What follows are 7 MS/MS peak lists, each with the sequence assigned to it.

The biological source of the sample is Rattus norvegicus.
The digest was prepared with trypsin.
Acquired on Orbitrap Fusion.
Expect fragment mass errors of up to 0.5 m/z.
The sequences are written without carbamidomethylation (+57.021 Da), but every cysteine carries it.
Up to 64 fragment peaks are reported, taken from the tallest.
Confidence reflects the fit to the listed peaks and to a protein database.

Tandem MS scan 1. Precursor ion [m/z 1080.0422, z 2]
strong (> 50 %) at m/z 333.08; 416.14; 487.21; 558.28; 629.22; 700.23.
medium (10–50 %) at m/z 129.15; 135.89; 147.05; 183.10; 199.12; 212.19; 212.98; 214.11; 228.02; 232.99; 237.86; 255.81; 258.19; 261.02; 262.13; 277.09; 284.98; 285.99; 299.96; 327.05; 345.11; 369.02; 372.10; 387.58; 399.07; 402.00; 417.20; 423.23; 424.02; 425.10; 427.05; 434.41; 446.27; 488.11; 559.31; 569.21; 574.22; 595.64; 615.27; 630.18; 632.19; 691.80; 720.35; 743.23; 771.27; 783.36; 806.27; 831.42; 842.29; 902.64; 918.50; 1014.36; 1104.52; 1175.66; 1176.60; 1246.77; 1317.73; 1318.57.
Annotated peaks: y1 +K at 147.05 | y3 +SV at 333.08 | y4 +L at 446.27 | y5 +W at 632.19 | y7 +AQ at 831.42 | y8 +S at 918.50 | y10 +AD at 1104.52 | y11 +A at 1175.66 | y13 +AA at 1317.73 | b4 at 345.11 | b5 +A at 416.14 | b6 +A at 487.21 | b7 +A at 558.28 | b8 +A at 629.22 | b9 +A at 700.23 | b10 +A at 771.27 | b11 +A at 842.29 | y1-H2O at 129.15 | y2-H2O at 228.02 | y5-NH3 at 615.27 | b4-H2O at 327.05 | b6 isotope at 488.11 | b7 isotope at 559.31 | b8 isotope at 630.18 | y11 isotope at 1176.60 | y13 isotope at 1318.57
Likeliest peptide: (ac)-GSSAAAAAAAAAAAADSAQWLSVK [99%]
Formula: C92H147N27O33; Stretches of unproven order: G1-A4, A15-D16, A18-Q19, S22-V23

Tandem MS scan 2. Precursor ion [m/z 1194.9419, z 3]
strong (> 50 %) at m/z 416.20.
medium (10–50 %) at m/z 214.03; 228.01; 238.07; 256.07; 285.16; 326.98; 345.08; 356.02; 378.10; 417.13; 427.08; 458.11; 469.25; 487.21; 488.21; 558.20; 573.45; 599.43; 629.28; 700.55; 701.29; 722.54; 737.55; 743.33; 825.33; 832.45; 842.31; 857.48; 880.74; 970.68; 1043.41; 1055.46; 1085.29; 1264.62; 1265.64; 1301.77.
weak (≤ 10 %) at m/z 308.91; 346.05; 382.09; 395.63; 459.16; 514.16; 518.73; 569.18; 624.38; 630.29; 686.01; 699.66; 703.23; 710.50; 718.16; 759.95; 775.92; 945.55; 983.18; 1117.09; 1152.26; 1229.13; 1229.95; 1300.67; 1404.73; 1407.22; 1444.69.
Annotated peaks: y5 at 573.45 | y6 +H at 710.50 | y21²⁺ at 1229.13 | y22²⁺ +A at 1264.62 | y26²⁺ at 1407.22 | b4 at 345.08 | b5 +A at 416.20 | b6 +A at 487.21 | b7 +A at 558.20 | b8 +A at 629.28 | b11 +AAA at 842.31 | b14 +AAA at 1055.46 | b18²⁺ at 700.55 | b20²⁺ +QW at 857.48 | b3-H2O at 256.07 | b4-H2O at 326.98 | b6-H2O at 469.25 | a10 at 743.33 | y23²⁺ or a17 at 1300.67 | b5 isotope at 417.13 | b6 isotope at 488.21 | b8 isotope at 630.29
Likeliest peptide: (ac)-GSSAAAAAAAAAAAADSAQWLSVKEETIFLHDGLIR [90%]
Formula: C157H248N44O52; Stretches of unproven order: G1-A4, D16-A18, Q19-W20, L21-L30, D32-R36

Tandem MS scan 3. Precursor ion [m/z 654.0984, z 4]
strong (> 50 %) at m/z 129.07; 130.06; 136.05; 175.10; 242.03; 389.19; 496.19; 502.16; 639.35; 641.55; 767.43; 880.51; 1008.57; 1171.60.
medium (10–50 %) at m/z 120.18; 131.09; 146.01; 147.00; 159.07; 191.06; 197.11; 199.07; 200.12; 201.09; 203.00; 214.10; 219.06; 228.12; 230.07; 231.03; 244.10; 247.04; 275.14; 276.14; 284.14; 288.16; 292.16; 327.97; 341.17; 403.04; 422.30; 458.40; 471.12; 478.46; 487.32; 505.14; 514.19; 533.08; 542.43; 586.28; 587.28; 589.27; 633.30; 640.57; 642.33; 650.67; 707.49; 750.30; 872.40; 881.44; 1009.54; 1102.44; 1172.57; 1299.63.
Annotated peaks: y1 +R at 175.10 | y2 +L at 288.16 | y3 +T at 389.19 | y4 +L at 502.16 | y5 +H at 639.35 | y6 +Q at 767.43 | y7 +L at 880.51 | y8 +Q at 1008.57 | y9 +Y at 1171.60 | y9²⁺ at 586.28 | y10 +Q at 1299.63 | y10²⁺ at 650.67 | b2 +MS at 219.06 | b5 +IKE at 589.27 | b8 +PAD at 872.40 | b9²⁺ +T at 487.32 | b10 +E at 1102.44 | y6-NH3 at 750.30 | a2 at 191.06 | imm. Y at 136.05 | y7 isotope at 881.44 | y8 isotope at 1009.54 | y9 isotope at 1172.57
Likeliest peptide: MSIKEPADTEVLQYQLQHLTLR [99%]
Formula: C115H189N31O36S; Source protein: Macrophage immunometabolism regulator (Macir, A6JR86); Stretches of unproven order: M1-S2, I3-E5, P6-D8, V11-L12

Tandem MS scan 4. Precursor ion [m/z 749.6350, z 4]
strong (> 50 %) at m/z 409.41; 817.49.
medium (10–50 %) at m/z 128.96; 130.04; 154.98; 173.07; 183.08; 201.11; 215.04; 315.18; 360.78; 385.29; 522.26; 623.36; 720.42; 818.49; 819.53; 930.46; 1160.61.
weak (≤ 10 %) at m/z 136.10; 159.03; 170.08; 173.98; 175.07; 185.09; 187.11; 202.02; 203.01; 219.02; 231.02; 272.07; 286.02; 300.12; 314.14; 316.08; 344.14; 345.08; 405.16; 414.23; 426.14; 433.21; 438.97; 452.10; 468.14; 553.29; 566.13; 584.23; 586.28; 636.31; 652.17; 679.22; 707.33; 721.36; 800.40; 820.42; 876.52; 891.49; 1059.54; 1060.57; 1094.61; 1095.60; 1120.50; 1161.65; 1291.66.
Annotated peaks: y1 +R at 175.07 | y3 +PI at 385.29 | y4 +H at 522.26 | y5 +T at 623.36 | y6 +P at 720.42 | y6²⁺ at 360.78 | y7 +P at 817.49 | y7²⁺ at 409.41 | y8 +L at 930.46 | y9 +E at 1059.54 | y10 +T at 1160.61 | y11 +M at 1291.66 | b2 +EA at 201.11 | b3 +A at 272.07 | y7-NH3 at 800.40 | b2-H2O at 183.08 | b6-H2O at 584.23 | a2 at 173.07 | imm. Y at 136.10 | y6 isotope at 721.36 | y7 isotope at 818.49 | y10 isotope at 1161.65
Likeliest peptide: EAAENSLVAYKAASDIAMTELPPTHPIR [90%]
Formula: C131H211N35O43S; Source protein: 14-3-3 protein epsilon (Ywhae, P62260); Stretches of unproven order: E1-A2, E4-A17, P26-I27

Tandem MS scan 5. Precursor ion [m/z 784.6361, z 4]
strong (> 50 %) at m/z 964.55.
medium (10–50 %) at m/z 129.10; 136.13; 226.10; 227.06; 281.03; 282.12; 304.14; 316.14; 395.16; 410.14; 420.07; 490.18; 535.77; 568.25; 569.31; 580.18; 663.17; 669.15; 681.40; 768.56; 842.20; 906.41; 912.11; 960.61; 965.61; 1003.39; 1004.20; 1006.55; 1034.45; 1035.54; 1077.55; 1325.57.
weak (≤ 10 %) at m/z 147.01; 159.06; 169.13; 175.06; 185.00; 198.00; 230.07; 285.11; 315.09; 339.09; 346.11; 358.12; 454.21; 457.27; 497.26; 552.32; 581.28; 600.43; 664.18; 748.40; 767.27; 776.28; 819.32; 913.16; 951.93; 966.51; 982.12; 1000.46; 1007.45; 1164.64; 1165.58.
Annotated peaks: y1 +R at 175.06 | y2 +E at 304.14 | y6 at 776.28 | y7²⁺ +H at 457.27 | y8 +S at 1000.46 | b6 at 580.18 | b7²⁺ +P at 339.09 | b8 +A at 748.40 | b9 +A at 819.32 | b9²⁺ at 410.14 | b10 +S at 906.41 | b10²⁺ at 454.21 | b11 +Q at 1034.45 | a6 at 552.32 | y11 or b14 at 1325.57 | b6 isotope at 581.28 | b11 isotope at 1035.54
Likeliest peptide: GRPAPTPAASQPPPQPEMPDLSHLTEEER [99%]
Formula: C134H211N39O46S; Source protein: Regulating synaptic membrane exocytosis protein 2 (Rims2, Q9JIS1); Stretches of unproven order: G1-T6, P12-L21, L24-E27

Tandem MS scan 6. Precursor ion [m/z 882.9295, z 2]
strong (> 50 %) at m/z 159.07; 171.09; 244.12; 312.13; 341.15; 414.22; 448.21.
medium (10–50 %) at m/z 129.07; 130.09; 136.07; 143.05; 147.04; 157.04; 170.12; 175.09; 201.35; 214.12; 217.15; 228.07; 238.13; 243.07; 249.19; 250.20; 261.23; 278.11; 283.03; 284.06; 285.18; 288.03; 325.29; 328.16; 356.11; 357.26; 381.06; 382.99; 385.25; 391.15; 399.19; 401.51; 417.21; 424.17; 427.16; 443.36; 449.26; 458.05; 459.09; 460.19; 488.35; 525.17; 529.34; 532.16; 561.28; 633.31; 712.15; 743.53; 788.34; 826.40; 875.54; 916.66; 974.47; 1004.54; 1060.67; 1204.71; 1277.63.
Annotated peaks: y2 +MK at 278.11 | y3 +L at 391.15 | y4 +G at 448.21 | y8 at 788.34 | y10 +GA at 916.66 | y12 +GS at 1060.67 | y14 +SG at 1204.71 | b2 +SS at 175.09 | b6 at 417.21 | y1-H2O at 129.07 | y2-NH3 at 261.23 | b2-H2O at 157.04 | b3-H2O at 214.12 | b6-H2O at 399.19 | y1 or a2 at 147.04 | y5 or b8 at 561.28 | y4 isotope at 449.26
Likeliest peptide: SSGAGGSGSGGSGAGGLIGLMK [99%]
Formula: C70H121N23O28S; Stretches of unproven order: G3-G6, S7-G8, S9-G10, G11-S12, G13-A14, G15-I18, M21-K22

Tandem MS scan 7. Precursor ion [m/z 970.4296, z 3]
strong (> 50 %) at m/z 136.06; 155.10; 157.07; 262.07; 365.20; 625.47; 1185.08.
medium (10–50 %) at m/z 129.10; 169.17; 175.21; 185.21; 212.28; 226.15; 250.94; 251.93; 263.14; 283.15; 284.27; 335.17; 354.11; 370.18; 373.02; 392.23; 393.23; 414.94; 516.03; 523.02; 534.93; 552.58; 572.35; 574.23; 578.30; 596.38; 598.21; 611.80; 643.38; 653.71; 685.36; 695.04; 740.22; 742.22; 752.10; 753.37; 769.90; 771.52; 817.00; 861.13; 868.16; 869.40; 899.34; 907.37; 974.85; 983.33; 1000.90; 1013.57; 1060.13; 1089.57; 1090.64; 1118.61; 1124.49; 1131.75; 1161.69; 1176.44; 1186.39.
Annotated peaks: y1 +R at 175.21 | y2 +S at 262.07 | y5 +FSE at 625.47 | y6 +D at 740.22 | y7 +K at 868.16 | y9 +SY at 1118.61 | y17²⁺ at 1000.90 | y21²⁺ at 1185.08 | b2 +QP at 226.15 | y1-H2O at 157.07 | y8-H2O at 1013.57 | b4-H2O at 392.23 | b4-NH3 at 393.23 | imm. Y at 136.06
Likeliest peptide: QPAIMPGQSYGLEDGSCSYKDFSESR [90%]
Formula: C123H185N33O45S2; Stretches of unproven order: Q1-P2, A3-M5, P6-S9, Y10-C17, S18-Y19, F22-E24